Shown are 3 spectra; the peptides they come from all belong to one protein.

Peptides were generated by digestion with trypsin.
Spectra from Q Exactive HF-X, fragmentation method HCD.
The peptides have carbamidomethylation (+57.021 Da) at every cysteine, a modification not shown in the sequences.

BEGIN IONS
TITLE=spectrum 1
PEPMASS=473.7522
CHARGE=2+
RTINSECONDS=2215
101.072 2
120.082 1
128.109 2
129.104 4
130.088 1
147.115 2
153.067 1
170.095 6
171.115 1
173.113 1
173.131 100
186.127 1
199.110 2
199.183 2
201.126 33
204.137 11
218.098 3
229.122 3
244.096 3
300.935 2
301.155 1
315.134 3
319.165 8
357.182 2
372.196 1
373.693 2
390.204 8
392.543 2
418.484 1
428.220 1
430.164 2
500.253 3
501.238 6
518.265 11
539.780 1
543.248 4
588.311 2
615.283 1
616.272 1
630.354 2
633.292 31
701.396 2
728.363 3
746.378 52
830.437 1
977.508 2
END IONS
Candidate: SLLDQAN(deam)GK
Confidence: 0.99
Competing matches: none in contention
Explained peaks: 101.072 = Q immonium | 129.104 = y1-H2O | 130.088 = y1-NH3 | 147.115 = y1 | 173.131 = a2 | 186.127 = y2-H2O | 201.126 = b2 | 204.137 = y2 | 229.122 = int(LD) | 244.096 = int(DQ) | 301.155 = y3-H2O | 315.134 = int(DQA) | 319.165 = y3 | 357.182 = int(LDQ) | 373.693 = y7++ | 390.204 = y4 | 428.220 = int(LDQA) | 430.164 = int(DQAN(deam)) | 501.238 = y5-NH3 | 518.265 = y5 | 615.283 = y6-H2O | 633.292 = y6 | 728.363 = y7-H2O | 746.378 = y7

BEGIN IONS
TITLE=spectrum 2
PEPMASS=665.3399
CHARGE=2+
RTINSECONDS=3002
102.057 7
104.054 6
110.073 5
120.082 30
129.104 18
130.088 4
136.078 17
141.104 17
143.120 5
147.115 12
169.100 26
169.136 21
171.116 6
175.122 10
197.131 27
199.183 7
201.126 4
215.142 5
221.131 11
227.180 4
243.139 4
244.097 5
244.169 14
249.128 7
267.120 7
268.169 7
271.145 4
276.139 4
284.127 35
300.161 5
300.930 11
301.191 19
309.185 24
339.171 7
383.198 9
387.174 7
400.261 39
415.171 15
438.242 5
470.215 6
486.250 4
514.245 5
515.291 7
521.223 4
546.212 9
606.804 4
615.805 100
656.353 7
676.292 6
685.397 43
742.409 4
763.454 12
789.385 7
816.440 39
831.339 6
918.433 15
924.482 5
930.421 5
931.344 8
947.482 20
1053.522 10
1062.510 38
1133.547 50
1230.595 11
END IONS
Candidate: VPADMMGLDVGPK
Confidence: 0.99
Competing matches: none in contention
Explained peaks: 104.054 = M immonium | 129.104 = y1-H2O | 130.088 = y1-NH3 | 141.104 = int(PA-CO) | 143.120 = int(GL-CO) | 147.115 = y1 | 169.100 = int(PA) | 169.136 = a2 | 171.116 = int(GL) | 197.131 = b2 | 244.169 = y2 | 268.169 = b3 | 284.127 = int(PAD) | 301.191 = y3 | 383.198 = b4 | 400.261 = y4 | 415.171 = int(PADM) | 514.245 = b5 | 515.291 = y5 | 546.212 = int(PADMM) | 606.804 = y12-H2O++ | 615.805 = y12++ | 685.397 = y7 | 816.440 = y8 | 930.421 = b9 | 947.482 = y9 | 1062.510 = y10 | 1133.547 = y11 | 1230.595 = y12

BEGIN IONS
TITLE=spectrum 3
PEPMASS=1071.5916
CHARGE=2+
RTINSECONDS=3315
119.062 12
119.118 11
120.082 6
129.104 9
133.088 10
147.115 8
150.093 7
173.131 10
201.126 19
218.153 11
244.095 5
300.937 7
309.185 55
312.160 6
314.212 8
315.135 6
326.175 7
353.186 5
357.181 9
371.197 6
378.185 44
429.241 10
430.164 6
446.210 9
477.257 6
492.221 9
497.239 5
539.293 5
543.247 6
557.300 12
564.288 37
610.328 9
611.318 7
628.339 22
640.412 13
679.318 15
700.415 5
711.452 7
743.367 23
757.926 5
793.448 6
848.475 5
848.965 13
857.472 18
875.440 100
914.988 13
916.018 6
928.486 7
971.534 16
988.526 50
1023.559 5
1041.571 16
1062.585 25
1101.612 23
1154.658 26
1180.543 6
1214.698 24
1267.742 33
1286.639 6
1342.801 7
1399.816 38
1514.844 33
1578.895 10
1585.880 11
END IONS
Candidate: SLLDQAN(deam)GKLILPVDSVCAK
Confidence: 0.99
Competing matches: none in contention
Explained peaks: 129.104 = y1-H2O | 147.115 = y1 | 173.131 = a2 | 201.126 = b2 | 218.153 = y2 | 244.095 = int(DQ) | 312.160 = int(PVD) | 314.212 = b3 | 315.135 = int(DQA) | 357.181 = int(LDQ) | 378.185 = y3 | 429.241 = b4 | 430.164 = int(DQAN(deam)) | 477.257 = y4 | 539.293 = b5-H2O | 557.300 = b5 | 564.288 = y5 | 610.328 = b6-H2O | 611.318 = b6-NH3 | 628.339 = b6 | 679.318 = y6 | 700.415 = y13++ | 743.367 = b7 | 757.926 = y14++ | 793.448 = y15++ | 848.475 = y16-H2O++ | 848.965 = y16-NH3++ | 857.472 = y16++ | 875.440 = y8 | 914.988 = y17++ | 928.486 = b9 | 971.534 = y18++ | 988.526 = y9 | 1023.559 = b10-H2O | 1041.571 = b10 | 1062.585 = prec-H2O++ | 1101.612 = y10 | 1154.658 = b11 | 1214.698 = y11 | 1267.742 = b12 | 1342.801 = y12 | 1399.816 = y13 | 1514.844 = y14 | 1578.895 = b15 | 1585.880 = y15

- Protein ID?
  Phosphoglycerate kinase (pgk, A0AAW9JT32, Carnobacterium maltaromaticum).

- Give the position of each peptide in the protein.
  SLLDQANGK (253-261), SLLDQANGKLILPVDSVCAK (253-272), VPADMMGLDVGPK (286-298).

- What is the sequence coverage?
  The protein has 394 residues and they cover 33 of them (8%).